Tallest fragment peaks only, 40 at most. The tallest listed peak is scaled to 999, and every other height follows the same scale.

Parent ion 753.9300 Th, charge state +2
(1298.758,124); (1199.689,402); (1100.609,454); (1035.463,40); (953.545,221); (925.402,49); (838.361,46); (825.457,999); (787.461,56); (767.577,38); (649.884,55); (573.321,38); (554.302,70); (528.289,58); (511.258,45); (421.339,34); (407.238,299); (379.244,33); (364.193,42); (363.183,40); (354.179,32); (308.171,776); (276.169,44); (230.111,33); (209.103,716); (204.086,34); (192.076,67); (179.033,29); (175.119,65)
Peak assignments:
m/z 175.119: y1 +R
m/z 528.289: y4 +PQQ
m/z 825.457: y7 +PSL
m/z 953.545: y8 +K
m/z 1100.609: y9 +F
m/z 1199.689: y10 +V
m/z 1298.758: y11 +V
m/z 649.884: y11(2+)
m/z 209.103: b2 +AH
m/z 308.171: b3 +V
m/z 407.238: b4 +V
m/z 554.302: b5 +F
m/z 511.258: y4-17
m/z 379.244: a4
m/z 276.169: int. FK
m/z 354.179: int. PQQ
Likeliest peptide: AHVVFKPSLPQQR, probability 99%
Modifications: none; Molecular formula: C69H111N21O17; Theoretical neutral mass: 1505.8467 Da; Precursor error: -0.8 ppm; Share of listed intensity explained: 89%; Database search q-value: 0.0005; From protein: Inter-alpha-trypsin inhibitor heavy chain H2 (LOC106576198, A0A1S3N022); Protein positions: 238-250; Species: Salmo salar; Precursor neutral mass: 1505.845 Da; Residues whose order the peaks leave open: A1-H2, P7-L9, P10-Q12

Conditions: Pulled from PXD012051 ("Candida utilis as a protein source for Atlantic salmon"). The sample under study is from Salmo salar. Conditions of this sample: material: blood plasma. Peptides were generated by digestion with trypsin. Data acquired on Q Exactive.